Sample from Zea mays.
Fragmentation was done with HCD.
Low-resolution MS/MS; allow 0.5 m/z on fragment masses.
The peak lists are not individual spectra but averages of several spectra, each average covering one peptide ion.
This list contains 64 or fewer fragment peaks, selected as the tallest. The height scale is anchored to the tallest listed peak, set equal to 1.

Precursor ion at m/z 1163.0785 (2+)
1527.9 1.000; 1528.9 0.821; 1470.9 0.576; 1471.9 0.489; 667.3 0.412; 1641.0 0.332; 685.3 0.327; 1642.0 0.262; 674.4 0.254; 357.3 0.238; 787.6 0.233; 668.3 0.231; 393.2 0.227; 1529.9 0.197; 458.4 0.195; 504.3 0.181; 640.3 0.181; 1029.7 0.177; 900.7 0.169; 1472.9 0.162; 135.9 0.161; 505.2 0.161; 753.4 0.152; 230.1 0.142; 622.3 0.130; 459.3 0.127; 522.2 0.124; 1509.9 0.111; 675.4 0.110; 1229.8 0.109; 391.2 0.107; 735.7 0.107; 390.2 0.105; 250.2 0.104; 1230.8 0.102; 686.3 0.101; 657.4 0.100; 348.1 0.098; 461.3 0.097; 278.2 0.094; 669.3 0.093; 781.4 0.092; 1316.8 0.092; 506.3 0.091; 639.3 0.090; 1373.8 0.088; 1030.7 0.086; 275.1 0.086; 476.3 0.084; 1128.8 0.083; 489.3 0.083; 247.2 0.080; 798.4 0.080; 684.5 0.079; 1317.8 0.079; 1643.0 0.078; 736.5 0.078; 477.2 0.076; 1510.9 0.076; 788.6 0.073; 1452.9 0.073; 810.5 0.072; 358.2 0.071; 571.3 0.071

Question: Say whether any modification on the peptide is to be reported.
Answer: The answer is no.

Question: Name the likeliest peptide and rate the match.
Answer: {"EYDNYLGPGSTVEILSETPIK": 0.99}

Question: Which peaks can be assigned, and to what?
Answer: y15 = 1527.9; y15 isotope = 1528.9; y14 = 1470.9; y14 isotope = 1471.9; b5-H2O = 667.3; y16 = 1641.0; b5 = 685.3; y16 isotope = 1642.0; y6 = 674.4; y3 = 357.3; y7 = 787.6; y4 = 458.4; b4-H2O = 504.3; y9 = 1029.7; y8 = 900.7; b4 = 522.2; y15-H2O = 1509.9; y6 isotope = 675.4; y11 = 1229.8; b3-H2O = 390.2; y11 isotope = 1230.8; b5 isotope = 686.3; a5 = 657.4; b6-NH3 = 781.4; y12 = 1316.8; y13 = 1373.8; y9 isotope = 1030.7; b2-H2O = 275.1; y10 = 1128.8; b6 = 798.4; y12 isotope = 1317.8; y7 isotope = 788.6; y14-H2O = 1452.9; y3 isotope = 358.2

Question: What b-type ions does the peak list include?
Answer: b4, b5 and b6.

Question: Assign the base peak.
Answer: The ion at m/z 1527.9 is y15, corresponding to the last 15 residues (GPGSTVEILSETPIK), charge 1+.

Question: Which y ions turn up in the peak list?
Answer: y3, y4, y6, y7, y8, y9, y10, y11, y12, y13, y14, y15 and y16.

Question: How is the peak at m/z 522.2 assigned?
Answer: The peak at m/z 522.2 is the ion b4, which here means the first 4 residues (EYDN), charge 1+.